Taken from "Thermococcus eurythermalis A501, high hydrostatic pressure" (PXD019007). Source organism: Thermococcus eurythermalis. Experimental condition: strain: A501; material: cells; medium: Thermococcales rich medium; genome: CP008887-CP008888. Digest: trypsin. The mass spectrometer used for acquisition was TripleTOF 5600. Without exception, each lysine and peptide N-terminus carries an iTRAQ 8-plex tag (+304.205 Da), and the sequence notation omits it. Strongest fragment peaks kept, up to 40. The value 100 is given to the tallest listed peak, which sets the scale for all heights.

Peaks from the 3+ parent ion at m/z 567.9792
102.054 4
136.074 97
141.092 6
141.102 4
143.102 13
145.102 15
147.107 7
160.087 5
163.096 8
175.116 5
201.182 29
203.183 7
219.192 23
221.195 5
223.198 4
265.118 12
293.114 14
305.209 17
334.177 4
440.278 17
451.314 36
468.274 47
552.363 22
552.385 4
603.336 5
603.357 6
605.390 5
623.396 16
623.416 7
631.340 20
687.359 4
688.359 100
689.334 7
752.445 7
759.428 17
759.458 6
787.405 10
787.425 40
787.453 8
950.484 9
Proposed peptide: YYGVYEATK, high
Modified residues: only the fixed ones; Chemical formula: C66[13C]14H120N16[15N]2O22; Precursor error: -4.5 ppm; Explained intensity: 72%; Backbone bonds with an ion: 8 of 8; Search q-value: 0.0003; Protein: Transporter (TEU_05955, A0A097QTV4); Protein positions: 359-367; Species: Thermococcus eurythermalis; Precursor neutral mass: 1700.916 Da; Order not shown by the fragments: none
Fragment annotation:
| m/z | ion |
|---|---|
| 102.054 | imm E |
| 136.074 | imm Y |
| 265.118 | internal YE-CO |
| 293.114 | internal YE |
| 305.209 | cleaved tag |
| 440.278 | a1 |
| 451.314 | y1 |
| 468.274 | b1 |
| 552.363 | y2 |
| 603.336 | a2 |
| 605.390 | y3-H2O |
| 623.396 | y3 |
| 631.340 | b2 |
| 688.359 | b3 |
| 752.445 | y4 |
| 759.428 | a4 |
| 787.425 | b4 |
| 950.484 | b5 |